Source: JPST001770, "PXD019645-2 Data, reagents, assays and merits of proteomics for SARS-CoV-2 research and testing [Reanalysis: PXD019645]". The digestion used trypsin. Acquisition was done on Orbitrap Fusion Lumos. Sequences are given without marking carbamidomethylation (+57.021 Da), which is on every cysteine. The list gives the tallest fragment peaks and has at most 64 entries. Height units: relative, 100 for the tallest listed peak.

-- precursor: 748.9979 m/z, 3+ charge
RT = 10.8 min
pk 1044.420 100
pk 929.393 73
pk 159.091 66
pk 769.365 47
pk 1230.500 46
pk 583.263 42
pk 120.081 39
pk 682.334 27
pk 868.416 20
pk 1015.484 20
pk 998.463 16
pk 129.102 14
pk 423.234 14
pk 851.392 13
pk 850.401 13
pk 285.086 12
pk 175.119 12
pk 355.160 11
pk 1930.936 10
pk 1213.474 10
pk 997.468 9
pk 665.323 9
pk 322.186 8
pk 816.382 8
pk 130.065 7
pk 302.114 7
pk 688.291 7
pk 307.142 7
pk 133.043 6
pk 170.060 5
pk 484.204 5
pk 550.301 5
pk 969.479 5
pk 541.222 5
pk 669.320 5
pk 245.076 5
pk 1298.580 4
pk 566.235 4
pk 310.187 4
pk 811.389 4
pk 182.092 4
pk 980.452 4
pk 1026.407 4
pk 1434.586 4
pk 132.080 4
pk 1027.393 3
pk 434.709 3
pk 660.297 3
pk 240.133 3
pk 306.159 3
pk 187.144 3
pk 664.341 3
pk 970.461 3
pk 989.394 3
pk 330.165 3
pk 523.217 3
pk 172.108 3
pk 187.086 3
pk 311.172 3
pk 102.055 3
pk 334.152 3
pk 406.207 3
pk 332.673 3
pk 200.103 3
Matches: {"QAKPAADEGFWDCSVCTFR": "99%"}
Mods: only the fixed ones | Formula: C97H141N27O31S2 | Theoretical neutral mass: 2243.9728 Da | Intensity explained: 86% | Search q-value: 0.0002 | Neutral mass: 2243.972 Da | Stretches of unproven order: Q1-A2, K3-E8
Marked peaks: y8 (1044.420), y7 (929.393), immonium W (159.091), y6 (769.365), y9 (1230.500), y4 (583.263), immonium F (120.081), y5 (682.334), b9 (868.416), b10 (1015.484), b10-NH3 (998.463), y3 (423.234), b9-NH3 (851.392), b9-H2O (850.401), y1 (175.119), internal PAAD (355.160), y9-NH3 (1213.474), b10-H2O (997.468), b7-NH3 (665.323), y2 (322.186), internal WD (302.114), immonium C(cam) (133.043), internal PAADE (484.204), b6-NH3 (550.301), internal PAADEG (541.222), internal DE (245.076), b12-H2O (1298.580), y4-NH3 (566.235), b3-H2O (310.187), b8 (811.389), b2-H2O (182.092), y8-H2O (1026.407), y11 (1434.586), y8-NH3 (1027.393), b9^2 (434.709), b5-NH3^2 (240.133), internal FW-CO (306.159), b7-H2O (664.341), a2 (172.108), b3-NH3 (311.172), immonium E (102.055), internal FW (334.152), b7-H2O^2 (332.673), b2 (200.103)